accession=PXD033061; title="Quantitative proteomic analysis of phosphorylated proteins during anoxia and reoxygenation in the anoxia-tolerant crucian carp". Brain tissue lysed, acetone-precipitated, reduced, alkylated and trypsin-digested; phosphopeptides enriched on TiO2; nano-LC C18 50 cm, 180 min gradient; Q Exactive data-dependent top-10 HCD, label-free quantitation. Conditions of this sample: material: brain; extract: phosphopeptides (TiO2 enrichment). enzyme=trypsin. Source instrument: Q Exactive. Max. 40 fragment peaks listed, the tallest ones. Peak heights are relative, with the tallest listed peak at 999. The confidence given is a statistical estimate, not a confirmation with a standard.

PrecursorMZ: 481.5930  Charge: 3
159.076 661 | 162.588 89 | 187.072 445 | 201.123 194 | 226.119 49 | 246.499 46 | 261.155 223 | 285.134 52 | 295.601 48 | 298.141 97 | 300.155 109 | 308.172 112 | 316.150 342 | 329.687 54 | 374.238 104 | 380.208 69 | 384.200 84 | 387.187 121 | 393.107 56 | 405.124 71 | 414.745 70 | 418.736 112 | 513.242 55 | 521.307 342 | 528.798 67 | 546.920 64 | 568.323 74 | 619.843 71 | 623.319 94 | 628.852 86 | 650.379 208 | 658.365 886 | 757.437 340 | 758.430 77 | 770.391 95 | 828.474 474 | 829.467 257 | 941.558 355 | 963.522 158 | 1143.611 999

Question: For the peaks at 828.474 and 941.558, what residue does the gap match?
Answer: Difference 113.084, in line with leucine or isoleucine (L/I) (residue mass 113.084).

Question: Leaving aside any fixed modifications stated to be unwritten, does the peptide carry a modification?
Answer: No modification to report.

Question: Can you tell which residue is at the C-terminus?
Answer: Lysine, K.

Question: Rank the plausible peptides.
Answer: DALSDLAVHFLNK
Chance of being right: 0.99

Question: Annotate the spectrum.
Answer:
a2 159.076
b2 187.072
int(LS) 201.123
y2 261.155
int(HF) 285.134
int(LSD-18) 298.141
b3 300.155
int(AVH) 308.172
int(LSD) 316.150
y5(2+) 329.687
y3 374.238
int(VHF) 384.200
b4 387.187
y7(2+) 414.745
y4 521.307
y9(2+) 528.798
y11-18(2+) 619.843
y11(2+) 628.852
y5 658.365
y6 757.437
y7 828.474
y8 941.558
y10 1143.611

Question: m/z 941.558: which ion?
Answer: m/z 941.558 is due to y8, that is, the last 8 residues (LAVHFLNK), charge 1+.

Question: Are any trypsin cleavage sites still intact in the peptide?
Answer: None present.

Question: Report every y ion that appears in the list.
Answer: y2, y3, y4, y5, y6, y7, y8, y9, y10 and y11.

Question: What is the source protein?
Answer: T-complex protein 1 subunit delta (LOC113059739, A0A6P6LHP2, Carassius auratus), residues 301 to 313.